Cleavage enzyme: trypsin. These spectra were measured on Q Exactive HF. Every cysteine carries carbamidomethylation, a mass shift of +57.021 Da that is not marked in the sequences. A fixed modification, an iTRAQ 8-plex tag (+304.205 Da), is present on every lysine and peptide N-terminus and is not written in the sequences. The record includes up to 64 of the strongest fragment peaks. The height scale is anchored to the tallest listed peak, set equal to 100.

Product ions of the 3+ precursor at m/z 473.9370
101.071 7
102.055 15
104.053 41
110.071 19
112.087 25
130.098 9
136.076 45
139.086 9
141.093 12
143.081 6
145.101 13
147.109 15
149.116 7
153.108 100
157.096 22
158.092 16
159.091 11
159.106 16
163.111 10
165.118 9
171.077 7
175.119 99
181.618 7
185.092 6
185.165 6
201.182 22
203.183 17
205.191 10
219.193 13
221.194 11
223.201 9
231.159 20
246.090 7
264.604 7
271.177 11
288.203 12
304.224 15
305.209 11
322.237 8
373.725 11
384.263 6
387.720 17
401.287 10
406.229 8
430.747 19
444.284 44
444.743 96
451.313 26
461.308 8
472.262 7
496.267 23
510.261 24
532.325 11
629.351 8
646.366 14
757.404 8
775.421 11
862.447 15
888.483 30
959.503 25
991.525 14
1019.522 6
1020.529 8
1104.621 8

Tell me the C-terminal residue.
Arginine (R).

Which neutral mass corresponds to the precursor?
1418.789 Da, where the mass equals 3 times (m/z − 1.00728).

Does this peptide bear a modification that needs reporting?
Nope.

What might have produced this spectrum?
RPSENMLIR (0.99)

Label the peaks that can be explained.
[(175.119, "y1"), (288.203, "y2"), (401.287, "y3"), (532.325, "y4"), (646.366, "y5"), (775.421, "y6"), (862.447, "y7"), (959.503, "y8"), (461.308, "b1"), (231.159, "b1++"), (387.720, "b4++"), (888.483, "b5"), (444.743, "b5++"), (1019.522, "b6"), (510.261, "b6++"), (158.092, "y1-NH3"), (271.177, "y2-NH3"), (384.263, "y3-NH3"), (629.351, "y5-NH3"), (757.404, "b4-NH3"), (991.525, "a6"), (157.096, "int. PS-CO"), (185.092, "int. PS"), (246.090, "int. NM"), (102.055, "E immonium"), (104.053, "M immonium"), (112.087, "R-NH3 immonium"), (305.209, "cleaved tag"), (1020.529, "b6 M+1")]